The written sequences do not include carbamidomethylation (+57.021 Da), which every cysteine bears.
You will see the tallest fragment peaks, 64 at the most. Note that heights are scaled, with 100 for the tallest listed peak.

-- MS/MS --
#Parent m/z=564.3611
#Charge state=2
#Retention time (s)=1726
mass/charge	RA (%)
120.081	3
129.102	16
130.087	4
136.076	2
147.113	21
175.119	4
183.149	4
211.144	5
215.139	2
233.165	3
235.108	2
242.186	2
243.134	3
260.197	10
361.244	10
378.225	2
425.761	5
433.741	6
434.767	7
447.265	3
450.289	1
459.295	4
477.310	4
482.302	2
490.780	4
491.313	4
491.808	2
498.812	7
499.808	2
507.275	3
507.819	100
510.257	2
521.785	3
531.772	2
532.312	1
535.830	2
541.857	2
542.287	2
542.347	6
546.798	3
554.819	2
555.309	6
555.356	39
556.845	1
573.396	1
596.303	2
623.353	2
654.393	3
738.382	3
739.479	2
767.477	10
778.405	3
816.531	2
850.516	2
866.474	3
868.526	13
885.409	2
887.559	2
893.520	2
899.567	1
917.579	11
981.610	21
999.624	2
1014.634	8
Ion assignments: 147.113 -> y1, 260.197 -> y2, 361.244 -> y3, 573.396 -> y5, 816.531 -> y7, 917.579 -> y8, 459.295 -> y8++, 1014.634 -> y9, 507.819 -> y9++, 211.144 -> b2, 654.393 -> b6, 767.477 -> b7, 868.526 -> b8, 434.767 -> b8++, 981.610 -> b9, 491.313 -> b9++, 129.102 -> y1-H2O, 130.087 -> y1-NH3, 242.186 -> y2-H2O, 899.567 -> y8-H2O, 450.289 -> y8-H2O++, 498.812 -> y9-H2O++, 850.516 -> b8-H2O, 425.761 -> b8-H2O++, 482.302 -> b9-H2O++, 183.149 -> a2, 739.479 -> a7, 555.356 -> parent-H2O++, 215.139 -> internal IT
Proposed peptide: IPTSRVITLK (confidence 0.99)
Mods: none
Formula: C51H94N14O14
Precursor error: +0.2 ppm
Matched intensity: 77%
Backbone bonds with an ion: 8 of 9
Observed mass: 1126.708 Da
Stretches of unproven order: S4-R5

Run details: Sample details: run type: standard. Note that fragmentation was by HCD. Source: synthetic peptides.